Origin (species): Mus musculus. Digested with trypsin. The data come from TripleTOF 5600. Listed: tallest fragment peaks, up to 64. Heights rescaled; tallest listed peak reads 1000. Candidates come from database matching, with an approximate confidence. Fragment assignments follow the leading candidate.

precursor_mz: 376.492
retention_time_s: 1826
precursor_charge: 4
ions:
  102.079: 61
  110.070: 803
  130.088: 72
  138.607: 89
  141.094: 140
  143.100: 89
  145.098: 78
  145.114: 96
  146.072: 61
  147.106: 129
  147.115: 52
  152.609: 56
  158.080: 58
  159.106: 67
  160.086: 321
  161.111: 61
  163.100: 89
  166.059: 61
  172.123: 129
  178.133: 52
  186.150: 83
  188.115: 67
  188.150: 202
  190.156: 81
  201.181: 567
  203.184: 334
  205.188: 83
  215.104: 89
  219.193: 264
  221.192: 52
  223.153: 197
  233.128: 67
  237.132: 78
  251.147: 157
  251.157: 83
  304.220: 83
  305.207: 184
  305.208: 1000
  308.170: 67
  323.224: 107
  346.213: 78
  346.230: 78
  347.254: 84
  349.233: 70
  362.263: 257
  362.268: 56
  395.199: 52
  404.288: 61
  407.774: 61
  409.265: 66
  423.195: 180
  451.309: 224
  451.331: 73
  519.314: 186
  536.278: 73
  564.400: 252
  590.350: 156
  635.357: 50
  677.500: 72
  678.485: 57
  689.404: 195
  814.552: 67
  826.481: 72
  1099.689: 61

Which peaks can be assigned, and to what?
m/z 305.208: y5^3
m/z 110.070: immonium H
m/z 564.400: y2
m/z 451.309: y1
m/z 689.404: b4
m/z 519.314: b2
m/z 590.350: b3
m/z 677.500: y3
m/z 826.481: b5
m/z 814.552: y4
m/z 404.288: b1
m/z 407.774: y4^2
m/z 1099.689: y7

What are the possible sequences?
(itraq8)-VDAVHLLK(itraq8)
How sure: very strong

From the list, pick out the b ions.
b1, b2, b3, b4 and b5.

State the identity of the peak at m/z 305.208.
Peak m/z 305.208 -> y5^3: the last 5 residues (VHLLK), charge 3+.

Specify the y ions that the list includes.
y1, y2, y3, y4, y5 and y7.

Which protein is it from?
RNA-binding protein 12 (Rbm12, Q8R4X3), residues 329 to 336; the same sequence is also encoded elsewhere (other genes: 2).